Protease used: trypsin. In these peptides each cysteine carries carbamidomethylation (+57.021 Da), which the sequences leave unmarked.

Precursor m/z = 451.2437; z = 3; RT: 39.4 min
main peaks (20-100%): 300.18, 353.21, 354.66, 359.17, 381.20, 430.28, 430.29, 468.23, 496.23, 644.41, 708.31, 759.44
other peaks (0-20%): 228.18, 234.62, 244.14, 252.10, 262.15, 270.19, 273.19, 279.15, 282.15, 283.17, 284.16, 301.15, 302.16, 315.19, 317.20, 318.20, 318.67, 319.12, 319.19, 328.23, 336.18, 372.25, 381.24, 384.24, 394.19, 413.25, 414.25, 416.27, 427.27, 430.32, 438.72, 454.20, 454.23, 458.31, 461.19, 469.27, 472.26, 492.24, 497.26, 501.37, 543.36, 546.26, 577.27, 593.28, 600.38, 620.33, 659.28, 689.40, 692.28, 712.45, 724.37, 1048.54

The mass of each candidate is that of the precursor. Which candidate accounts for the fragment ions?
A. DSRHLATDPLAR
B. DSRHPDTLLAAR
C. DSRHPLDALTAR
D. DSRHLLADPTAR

DSRHPDTLLAAR (B). b and y ions matched in the spectrum: 2 for A, 9 for B, 4 for C and 2 for D.

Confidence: 99%
Annotation: 328.23 is internal TLL; 354.66 is b6^2+; 359.17 is b3; 381.20 is internal SRH; 413.25 is y4-NH3; 430.28 is y4; 468.23 is a4; 496.23 is b4; 543.36 is y5; 593.28 is b5; 644.41 is y6; 708.31 is b6; 759.44 is y7